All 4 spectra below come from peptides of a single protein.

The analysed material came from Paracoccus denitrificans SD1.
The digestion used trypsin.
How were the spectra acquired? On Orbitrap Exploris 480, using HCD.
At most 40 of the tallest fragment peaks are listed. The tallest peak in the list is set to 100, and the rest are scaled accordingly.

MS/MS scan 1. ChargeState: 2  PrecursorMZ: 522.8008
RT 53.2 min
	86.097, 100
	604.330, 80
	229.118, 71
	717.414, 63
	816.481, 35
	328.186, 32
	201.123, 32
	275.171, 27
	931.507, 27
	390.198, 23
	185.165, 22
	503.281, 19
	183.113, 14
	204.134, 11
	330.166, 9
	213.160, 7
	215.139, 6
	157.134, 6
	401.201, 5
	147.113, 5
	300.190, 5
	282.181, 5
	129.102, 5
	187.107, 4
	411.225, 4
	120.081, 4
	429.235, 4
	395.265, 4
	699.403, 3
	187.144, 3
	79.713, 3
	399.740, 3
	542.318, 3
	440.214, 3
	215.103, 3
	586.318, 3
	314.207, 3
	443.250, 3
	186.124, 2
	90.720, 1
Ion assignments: 86.10: immonium L/I, 129.10: y1-H2O, 147.11: y1, 185.17: int. VI-CO, 186.12: y2-H2O, 187.11: y2-NH3, 187.14: int. IT-CO, 201.12: a2, 204.13: y2, 213.16: int. VI, 215.10: int. DV, 215.14: int. IT, 229.12: b2, 275.17: y3, 300.19: a3, 314.21: int. VIT, 328.19: b3, 330.17: int. TLD, 390.20: y4, 399.74: y8-H2O++, 401.20: int. TLDA, 429.24: int. DVIT, 443.25: int. ITLD, 503.28: y5, 542.32: b5, 586.32: y6-H2O, 604.33: y6, 699.40: y7-H2O, 717.41: y7, 816.48: y8, 931.51: y9
Assignment: LDVITLDAGK 99%

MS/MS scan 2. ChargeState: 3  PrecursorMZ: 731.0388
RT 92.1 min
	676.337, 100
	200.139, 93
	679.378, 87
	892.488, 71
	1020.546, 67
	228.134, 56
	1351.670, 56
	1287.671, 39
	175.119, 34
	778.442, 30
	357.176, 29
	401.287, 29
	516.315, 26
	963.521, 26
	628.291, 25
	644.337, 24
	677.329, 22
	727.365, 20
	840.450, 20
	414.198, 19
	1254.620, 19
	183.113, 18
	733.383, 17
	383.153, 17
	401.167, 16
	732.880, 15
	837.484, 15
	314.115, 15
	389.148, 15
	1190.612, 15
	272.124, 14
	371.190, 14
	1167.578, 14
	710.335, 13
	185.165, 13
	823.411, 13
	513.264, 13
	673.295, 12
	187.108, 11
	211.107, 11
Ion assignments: 175.12: y1, 200.14: a2, 211.11: b2-NH3, 228.13: b2, 272.12: int. GVD, 357.18: b3, 371.19: int. GVDV, 389.15: int. PSM[Oxidation]G, 401.17: int. EGVD, 401.29: y3, 414.20: b4, 513.26: b5, 516.32: y4, 628.29: b6, 644.34: y12-CH4SO++, 676.34: y12++, 679.38: y5, 710.34: b7-NH3, 727.37: b7, 732.88: y13++, 733.38: y13++ isotope, 778.44: y6, 823.41: b8-NH3, 840.45: b8, 892.49: y7, 963.52: y8, 1020.55: y9, 1167.58: y10, 1190.61: y11-CH4SO, 1254.62: y11, 1287.67: y12-CH4SO, 1351.67: y12
Assignment: NLEGVDVLPSM[Oxidation]GANVYDILR 99%

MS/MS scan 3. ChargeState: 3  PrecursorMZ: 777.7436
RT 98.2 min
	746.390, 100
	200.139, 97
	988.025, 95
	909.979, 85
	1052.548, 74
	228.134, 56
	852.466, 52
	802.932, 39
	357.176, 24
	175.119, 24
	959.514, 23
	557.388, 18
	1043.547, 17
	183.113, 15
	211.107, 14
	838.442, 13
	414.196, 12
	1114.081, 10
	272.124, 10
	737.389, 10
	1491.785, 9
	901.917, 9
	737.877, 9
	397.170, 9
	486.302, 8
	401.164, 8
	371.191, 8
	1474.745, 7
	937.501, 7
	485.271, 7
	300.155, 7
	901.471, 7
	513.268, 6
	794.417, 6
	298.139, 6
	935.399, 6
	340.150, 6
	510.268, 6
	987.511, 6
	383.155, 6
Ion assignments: 175.12: y1, 200.14: a2, 211.11: b2-NH3, 228.13: b2, 272.12: int. GVD, 300.16: int. LEG, 340.15: b3-NH3, 357.18: b3, 371.19: int. GVDV, 397.17: b4-NH3, 401.16: int. EGVD, 414.20: b4, 485.27: a5, 513.27: b5, 557.39: y4, 737.39: y13-H2O++, 737.88: y13-NH3++, 746.39: y13++, 794.42: y14-NH3++, 802.93: y14++, 852.47: y15++, 901.47: y16-NH3++, 909.98: y16++, 937.50: b9, 959.51: y17++, 988.03: y18++, 1043.55: y19-H2O++, 1052.55: y19++, 1474.75: y13-NH3, 1491.79: y13
Assignment: NLEGVDVLPSMGANVYDILRR 99%

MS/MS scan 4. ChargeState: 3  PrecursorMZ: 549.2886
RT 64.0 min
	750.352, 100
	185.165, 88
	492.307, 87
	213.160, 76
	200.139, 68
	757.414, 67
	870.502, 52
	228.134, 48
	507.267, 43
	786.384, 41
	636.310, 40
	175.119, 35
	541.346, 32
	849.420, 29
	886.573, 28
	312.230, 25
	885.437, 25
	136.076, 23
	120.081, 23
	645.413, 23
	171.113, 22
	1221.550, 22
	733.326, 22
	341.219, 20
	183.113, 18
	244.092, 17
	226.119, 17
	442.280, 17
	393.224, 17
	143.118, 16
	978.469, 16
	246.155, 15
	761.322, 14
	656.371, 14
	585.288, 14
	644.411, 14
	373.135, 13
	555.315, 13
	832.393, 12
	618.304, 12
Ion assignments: 120.08: immonium F, 175.12: y1, 185.17: a2, 213.16: b2, 244.09: int. NE, 246.16: y2, 312.23: b3, 373.14: int. DGAE, 393.22: y3, 507.27: y4, 618.30: y5-H2O, 636.31: y5, 733.33: y6-NH3, 750.35: y6, 832.39: y7-NH3, 849.42: y7, 978.47: y8, 1221.55: y11
Assignment: VLVIDGAEVNENFAR 99%

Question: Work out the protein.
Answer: Large ribosomal subunit protein uL4 (rplD, A1B028).

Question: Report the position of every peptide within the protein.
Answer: LDVITLDAGK (3-12), VLVIDGAEVNENFAR (150-164), NLEGVDVLPSMGANVYDILR (168-187), NLEGVDVLPSMGANVYDILRR (168-188).

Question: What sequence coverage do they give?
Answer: Sequence coverage is 22% (46 of 206 residues).